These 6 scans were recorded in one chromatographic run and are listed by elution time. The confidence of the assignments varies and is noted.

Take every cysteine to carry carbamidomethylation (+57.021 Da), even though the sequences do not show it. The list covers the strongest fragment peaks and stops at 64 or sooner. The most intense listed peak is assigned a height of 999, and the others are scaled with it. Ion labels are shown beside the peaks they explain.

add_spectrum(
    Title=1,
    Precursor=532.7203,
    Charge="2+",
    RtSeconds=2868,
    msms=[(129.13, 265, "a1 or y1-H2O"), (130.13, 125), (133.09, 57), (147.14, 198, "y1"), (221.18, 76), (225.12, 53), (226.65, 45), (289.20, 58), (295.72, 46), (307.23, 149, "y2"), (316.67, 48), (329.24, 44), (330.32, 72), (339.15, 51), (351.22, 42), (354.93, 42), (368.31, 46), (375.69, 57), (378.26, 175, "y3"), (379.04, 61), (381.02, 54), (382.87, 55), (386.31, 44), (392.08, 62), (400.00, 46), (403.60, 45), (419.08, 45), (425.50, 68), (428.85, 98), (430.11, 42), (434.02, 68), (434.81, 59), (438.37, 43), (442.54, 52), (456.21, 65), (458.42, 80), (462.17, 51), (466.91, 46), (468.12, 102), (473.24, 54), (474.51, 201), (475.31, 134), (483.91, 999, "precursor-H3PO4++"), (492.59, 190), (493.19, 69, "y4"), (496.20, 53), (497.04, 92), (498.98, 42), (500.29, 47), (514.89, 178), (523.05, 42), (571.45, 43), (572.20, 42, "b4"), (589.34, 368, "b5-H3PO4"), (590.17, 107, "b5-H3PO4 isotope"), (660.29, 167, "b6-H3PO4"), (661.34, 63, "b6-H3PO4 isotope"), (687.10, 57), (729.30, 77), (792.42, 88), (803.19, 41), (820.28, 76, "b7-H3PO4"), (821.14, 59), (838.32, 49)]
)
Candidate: RSFT[Phospho]DACK
Est. probability: 50%
Lower-ranked matches: RS[Phospho]FTDACK 50%

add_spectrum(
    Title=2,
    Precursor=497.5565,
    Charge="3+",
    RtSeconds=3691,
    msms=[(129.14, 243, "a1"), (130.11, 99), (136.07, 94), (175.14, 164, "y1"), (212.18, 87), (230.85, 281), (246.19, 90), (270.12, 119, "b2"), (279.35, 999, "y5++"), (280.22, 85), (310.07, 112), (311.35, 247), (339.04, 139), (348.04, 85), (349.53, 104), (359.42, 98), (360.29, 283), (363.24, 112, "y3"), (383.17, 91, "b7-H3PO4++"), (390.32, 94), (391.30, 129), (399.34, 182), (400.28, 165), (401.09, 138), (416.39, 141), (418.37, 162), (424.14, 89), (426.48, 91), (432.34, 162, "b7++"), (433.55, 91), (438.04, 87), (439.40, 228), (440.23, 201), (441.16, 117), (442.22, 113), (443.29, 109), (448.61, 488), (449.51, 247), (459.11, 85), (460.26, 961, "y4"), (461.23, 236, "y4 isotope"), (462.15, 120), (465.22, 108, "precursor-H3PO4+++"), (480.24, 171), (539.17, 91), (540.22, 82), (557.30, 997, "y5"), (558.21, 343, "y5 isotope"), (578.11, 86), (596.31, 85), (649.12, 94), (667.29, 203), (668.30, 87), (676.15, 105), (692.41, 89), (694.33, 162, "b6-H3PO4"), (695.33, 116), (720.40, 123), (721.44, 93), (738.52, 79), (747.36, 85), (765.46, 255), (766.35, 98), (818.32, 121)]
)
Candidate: RLS[Phospho]TSS[Phospho]AAPPTSR
Est. probability: 30%
Lower-ranked matches: RLS[Phospho]TS[Phospho]SAAPPTSR 25%; RLSTS[Phospho]S[Phospho]AAPPTSR 20%; RLST[Phospho]SS[Phospho]AAPPTSR 10%

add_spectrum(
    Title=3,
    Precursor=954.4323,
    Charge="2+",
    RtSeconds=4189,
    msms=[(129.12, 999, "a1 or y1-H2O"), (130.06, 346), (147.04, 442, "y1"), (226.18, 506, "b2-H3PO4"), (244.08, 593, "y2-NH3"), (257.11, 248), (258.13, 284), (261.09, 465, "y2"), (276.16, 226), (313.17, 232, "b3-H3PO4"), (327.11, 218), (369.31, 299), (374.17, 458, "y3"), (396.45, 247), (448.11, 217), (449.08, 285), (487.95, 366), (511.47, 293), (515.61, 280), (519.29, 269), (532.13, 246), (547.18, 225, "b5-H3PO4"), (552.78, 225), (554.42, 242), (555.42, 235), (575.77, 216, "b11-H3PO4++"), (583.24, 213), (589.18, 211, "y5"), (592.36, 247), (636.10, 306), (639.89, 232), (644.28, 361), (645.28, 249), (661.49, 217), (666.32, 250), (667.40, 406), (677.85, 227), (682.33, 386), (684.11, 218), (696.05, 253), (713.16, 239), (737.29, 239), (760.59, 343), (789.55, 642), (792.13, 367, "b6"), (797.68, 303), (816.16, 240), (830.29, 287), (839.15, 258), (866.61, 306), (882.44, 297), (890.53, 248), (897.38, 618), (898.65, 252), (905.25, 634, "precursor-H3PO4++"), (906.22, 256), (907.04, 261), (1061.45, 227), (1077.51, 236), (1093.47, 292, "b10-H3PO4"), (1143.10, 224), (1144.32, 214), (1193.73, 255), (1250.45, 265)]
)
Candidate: RS[Phospho]SYAFNNGNGATNLNK
Est. probability: 90%
Lower-ranked matches: RSS[Phospho]YAFNNGNGATNLNK 5%
Modified residues: phosphorylation on S2 | Monoisotopic mass: 1906.8323 Da | Explained intensity: 28% | Cleavages seen: 5 of 16

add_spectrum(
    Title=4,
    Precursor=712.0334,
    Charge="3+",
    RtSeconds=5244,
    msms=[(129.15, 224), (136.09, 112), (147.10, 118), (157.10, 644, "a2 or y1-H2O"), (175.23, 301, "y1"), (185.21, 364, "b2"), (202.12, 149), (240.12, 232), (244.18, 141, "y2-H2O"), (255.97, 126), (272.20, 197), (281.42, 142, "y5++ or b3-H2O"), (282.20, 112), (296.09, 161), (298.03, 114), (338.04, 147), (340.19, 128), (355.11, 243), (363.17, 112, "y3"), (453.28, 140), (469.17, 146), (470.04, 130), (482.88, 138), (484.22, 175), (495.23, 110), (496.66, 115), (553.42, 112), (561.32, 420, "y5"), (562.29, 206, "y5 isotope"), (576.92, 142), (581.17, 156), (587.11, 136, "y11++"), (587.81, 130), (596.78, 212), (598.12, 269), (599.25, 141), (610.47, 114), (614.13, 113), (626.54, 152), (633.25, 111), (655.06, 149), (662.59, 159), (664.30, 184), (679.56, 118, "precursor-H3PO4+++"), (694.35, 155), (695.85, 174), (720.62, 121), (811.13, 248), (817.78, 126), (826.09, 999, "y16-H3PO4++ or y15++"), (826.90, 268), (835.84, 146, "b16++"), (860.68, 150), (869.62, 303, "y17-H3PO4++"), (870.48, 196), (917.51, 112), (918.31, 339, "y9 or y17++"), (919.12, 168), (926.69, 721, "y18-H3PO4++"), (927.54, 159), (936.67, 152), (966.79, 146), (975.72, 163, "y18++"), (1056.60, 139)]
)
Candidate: AINSPIIRPSS[Phospho]SNGVPTTSR
Est. probability: 35%
Lower-ranked matches: AINSPIIRPSSS[Phospho]NGVPTTSR 30%; AINSPIIRPS[Phospho]SSNGVPTTSR 25%

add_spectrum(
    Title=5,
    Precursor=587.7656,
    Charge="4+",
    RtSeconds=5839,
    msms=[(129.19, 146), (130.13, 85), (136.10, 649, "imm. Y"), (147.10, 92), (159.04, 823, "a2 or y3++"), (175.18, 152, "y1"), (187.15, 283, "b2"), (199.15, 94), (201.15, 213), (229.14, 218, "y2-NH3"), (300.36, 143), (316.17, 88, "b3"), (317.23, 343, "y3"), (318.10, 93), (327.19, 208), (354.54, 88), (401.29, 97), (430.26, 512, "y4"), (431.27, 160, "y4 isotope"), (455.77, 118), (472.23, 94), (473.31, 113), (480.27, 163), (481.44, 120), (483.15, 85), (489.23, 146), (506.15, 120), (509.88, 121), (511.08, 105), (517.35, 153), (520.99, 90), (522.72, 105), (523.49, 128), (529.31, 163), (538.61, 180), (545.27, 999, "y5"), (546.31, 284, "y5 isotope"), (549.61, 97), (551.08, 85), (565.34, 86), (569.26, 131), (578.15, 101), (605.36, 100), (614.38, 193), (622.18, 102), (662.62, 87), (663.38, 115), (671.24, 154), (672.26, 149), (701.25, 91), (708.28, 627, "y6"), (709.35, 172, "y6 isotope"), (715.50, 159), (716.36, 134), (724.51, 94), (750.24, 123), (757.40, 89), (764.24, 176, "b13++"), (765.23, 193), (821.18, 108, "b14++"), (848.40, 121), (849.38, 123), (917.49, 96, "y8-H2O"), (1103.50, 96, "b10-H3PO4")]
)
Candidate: SVESDLHEHS[Phospho]PDNLYDLAAR
Est. probability: 70%
Lower-ranked matches: SVES[Phospho]DLHEHSPDNLYDLAAR 30%

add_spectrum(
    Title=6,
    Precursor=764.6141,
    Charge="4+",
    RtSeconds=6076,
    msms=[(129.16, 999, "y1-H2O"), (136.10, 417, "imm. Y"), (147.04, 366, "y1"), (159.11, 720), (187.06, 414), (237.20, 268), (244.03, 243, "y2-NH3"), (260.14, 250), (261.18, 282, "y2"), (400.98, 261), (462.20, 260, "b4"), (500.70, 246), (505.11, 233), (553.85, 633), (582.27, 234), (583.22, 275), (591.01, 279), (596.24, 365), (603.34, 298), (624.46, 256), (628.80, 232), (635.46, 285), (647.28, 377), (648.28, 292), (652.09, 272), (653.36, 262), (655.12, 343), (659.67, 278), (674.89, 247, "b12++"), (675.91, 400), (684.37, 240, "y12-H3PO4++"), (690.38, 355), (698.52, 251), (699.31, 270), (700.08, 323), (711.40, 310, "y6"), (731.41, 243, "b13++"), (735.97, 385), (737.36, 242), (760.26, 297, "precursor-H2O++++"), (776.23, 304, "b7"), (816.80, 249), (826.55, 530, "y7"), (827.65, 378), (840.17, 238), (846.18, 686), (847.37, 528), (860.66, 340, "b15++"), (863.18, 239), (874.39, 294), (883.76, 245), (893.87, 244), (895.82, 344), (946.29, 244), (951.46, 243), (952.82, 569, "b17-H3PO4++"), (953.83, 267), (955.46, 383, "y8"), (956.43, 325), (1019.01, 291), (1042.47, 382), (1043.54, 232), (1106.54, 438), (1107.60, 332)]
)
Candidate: KVFSSNLSYANHLEES[Phospho]DVEDTLHVNK
Est. probability: 70%
Lower-ranked matches: KVFSSNLSY[Phospho]ANHLEESDVEDTLHVNK 25%

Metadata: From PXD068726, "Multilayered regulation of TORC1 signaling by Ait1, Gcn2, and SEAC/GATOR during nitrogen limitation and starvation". Taxon: Saccharomyces cerevisiae. enzyme=trypsin. The experiment used Orbitrap Fusion Lumos as its mass spectrometer. Expect fragment mass errors of up to 0.5 m/z.